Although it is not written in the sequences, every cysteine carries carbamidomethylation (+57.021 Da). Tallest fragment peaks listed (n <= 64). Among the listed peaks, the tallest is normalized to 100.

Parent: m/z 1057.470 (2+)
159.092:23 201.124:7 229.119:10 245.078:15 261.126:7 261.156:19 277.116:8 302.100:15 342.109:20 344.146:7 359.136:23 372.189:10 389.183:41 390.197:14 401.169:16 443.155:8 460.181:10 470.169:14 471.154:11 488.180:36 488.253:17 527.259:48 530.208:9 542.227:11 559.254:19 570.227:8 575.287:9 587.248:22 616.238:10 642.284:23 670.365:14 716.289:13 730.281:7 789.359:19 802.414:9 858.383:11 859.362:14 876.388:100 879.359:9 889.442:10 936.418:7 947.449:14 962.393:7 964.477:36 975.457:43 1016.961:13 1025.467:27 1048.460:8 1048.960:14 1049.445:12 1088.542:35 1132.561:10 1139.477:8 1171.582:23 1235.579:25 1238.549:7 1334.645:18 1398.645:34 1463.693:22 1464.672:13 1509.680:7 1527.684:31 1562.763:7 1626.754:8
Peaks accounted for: 261.156 [y(2)], 390.197 [y(3)], 527.259 [y(4)], 642.284 [y(5)], 789.359 [y(6)], 876.388 [y(7)], 975.457 [y(8)], 1088.542 [y(9)], 1235.579 [y(10)], 1398.645 [y(11)], 1527.684 [y(12)], 1626.754 [y(13)], 359.136 [b(3)], 488.180 [b(4)], 587.248 [b(5)], 716.289 [b(6)], 879.359 [b(7)], 1139.477 [b(9)], 1238.549 [b(10)], 372.189 [y(3)-H2O], 858.383 [y(7)-H2O], 859.362 [y(7)-NH3], 1171.582 [y(10)-CH4SO], 1334.645 [y(11)-CH4SO], 1463.693 [y(12)-CH4SO], 1509.680 [y(12)-H2O], 1562.763 [y(13)-CH4SO], 470.169 [b(4)-H2O], 962.393 [b(8)-CH4SO], 460.181 [a(4)], 559.254 [a(5)], 1025.467 [precursor-CH4SO++], 1048.460 [precursor-H2O++], 1048.960 [precursor-NH3++], 201.124 [EV-CO internal], 229.119 [EV internal], 245.078 [DE internal], 261.126 [M[+15.9949]L internal], 302.100 [GDE internal], 344.146 [DEV internal], 401.169 [GDEV internal], 159.092 [imm(W)]
Possible peptides:
* WGDEVEYM[+15.9949]LVSFDHENK | confident
Source protein: Glutamate--cysteine ligase catalytic subunit (GCLC, P48506); Measured neutral mass: 2112.925 Da

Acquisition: Sample organism: Homo sapiens. Peptides were generated by digestion with trypsin. Method used for fragmentation: HCD.